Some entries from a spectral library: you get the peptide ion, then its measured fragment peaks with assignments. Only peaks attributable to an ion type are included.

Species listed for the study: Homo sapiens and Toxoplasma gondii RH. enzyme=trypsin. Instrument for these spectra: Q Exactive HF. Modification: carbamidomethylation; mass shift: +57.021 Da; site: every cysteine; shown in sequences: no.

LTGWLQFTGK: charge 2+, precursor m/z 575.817
936.492 (100) = y8
693.394 (79) = y6
1037.540 (67) = y9
452.251 (29) = y4
563.285 (28) = y5-NH3
129.103 (18) = y1-H2O
879.472 (18) = y7
120.081 (14) = imm F
187.144 (12) = a2
571.322 (12) = b5
553.319 (12) = b5-H2O
580.311 (10) = y5
147.113 (9) = y1
345.155 (8) = internal-TGW
305.182 (7) = y3
242.150 (7) = internal-LQ
159.092 (6) = imm W
215.139 (6) = b2
204.136 (6) = y2
197.129 (5) = b2-H2O
254.151 (4) = b3-H2O
Estimated probability: 99%

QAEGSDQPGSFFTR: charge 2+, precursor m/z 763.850
811.412 (100) = y7
1198.551 (49) = y11
1327.596 (47) = y12
939.470 (39) = y8
754.842 (26) = p-H2O 2+
922.447 (24) = y8-NH3
1054.494 (18) = y9
1141.533 (14) = y10
714.359 (10) = y6
794.389 (9) = y7-NH3
657.344 (6) = y5
175.120 (3) = y1
423.239 (3) = y3
Estimated probability: 99%